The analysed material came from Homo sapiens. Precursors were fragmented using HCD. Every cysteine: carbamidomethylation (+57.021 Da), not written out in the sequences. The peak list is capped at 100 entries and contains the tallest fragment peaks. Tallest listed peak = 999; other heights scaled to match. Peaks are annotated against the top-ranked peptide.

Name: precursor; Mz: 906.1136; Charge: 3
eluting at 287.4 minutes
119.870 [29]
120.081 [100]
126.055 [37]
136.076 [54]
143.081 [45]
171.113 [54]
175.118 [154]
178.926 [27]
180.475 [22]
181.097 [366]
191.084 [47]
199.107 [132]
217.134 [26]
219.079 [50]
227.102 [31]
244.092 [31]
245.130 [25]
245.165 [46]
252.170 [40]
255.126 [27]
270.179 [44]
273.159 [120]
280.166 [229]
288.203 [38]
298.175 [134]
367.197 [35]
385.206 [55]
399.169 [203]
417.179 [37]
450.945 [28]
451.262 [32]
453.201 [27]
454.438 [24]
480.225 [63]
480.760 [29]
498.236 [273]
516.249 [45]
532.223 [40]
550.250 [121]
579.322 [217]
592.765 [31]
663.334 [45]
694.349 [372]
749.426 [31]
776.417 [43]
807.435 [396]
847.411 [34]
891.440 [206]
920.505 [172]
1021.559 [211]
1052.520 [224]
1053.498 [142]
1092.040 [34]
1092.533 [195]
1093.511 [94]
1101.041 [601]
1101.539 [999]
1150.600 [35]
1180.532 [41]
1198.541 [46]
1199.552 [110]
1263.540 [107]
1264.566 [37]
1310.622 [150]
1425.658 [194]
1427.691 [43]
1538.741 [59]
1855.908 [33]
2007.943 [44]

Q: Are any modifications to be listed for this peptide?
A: The answer is no.

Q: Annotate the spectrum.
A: 175.118 -> y(1) +R; 288.203 -> y(2) +L; 451.262 -> y(3) +Y; 579.322 -> y(4) +Q; 694.349 -> y(5) +D; 807.435 -> y(6) +I; 920.505 -> y(7) +L; 1021.559 -> y(8) +T; 1150.600 -> y(9) +E; 1310.622 -> y(10) +C; 1425.658 -> y(11) +D; 1538.741 -> y(12) +L; 1052.520 -> y(17) 2+; 1101.041 -> y(18) 2+ +P; 219.079 -> b(2) +SM; 417.179 -> b(4) +PT; 516.249 -> b(5) +V; 1092.040 -> y(18)-H2O 2+; 1092.533 -> y(18)-NH3 2+; 399.169 -> b(4)-H2O; 498.236 -> b(5)-H2O; 191.084 -> a(2); 171.113 -> int. PT-CO; 181.097 -> int. PT-H2O; 199.107 -> int. PT; 227.102 -> int. PE; 244.092 -> int. DQ; 280.166 -> int. PTV-H2O; 298.175 -> int. PTV; 550.250 -> int. PPPEE; 663.334 -> int. PPPEEL; 136.076 -> Imm-Y; 1101.539 -> y(18) 2+ M+1

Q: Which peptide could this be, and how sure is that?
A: SMPTVPPPEELLDCETLIDQYLR
Estimated probability: 99%
Also possible: none in contention

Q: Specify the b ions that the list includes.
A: b2, b4 and b5.

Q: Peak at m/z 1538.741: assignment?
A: What appears at m/z 1538.741 is y(12), namely the last 12 residues (LDCETLIDQYLR), charge 1+.

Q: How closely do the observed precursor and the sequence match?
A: With a calculated m/z of 906.1118, the error comes to +2.0 ppm.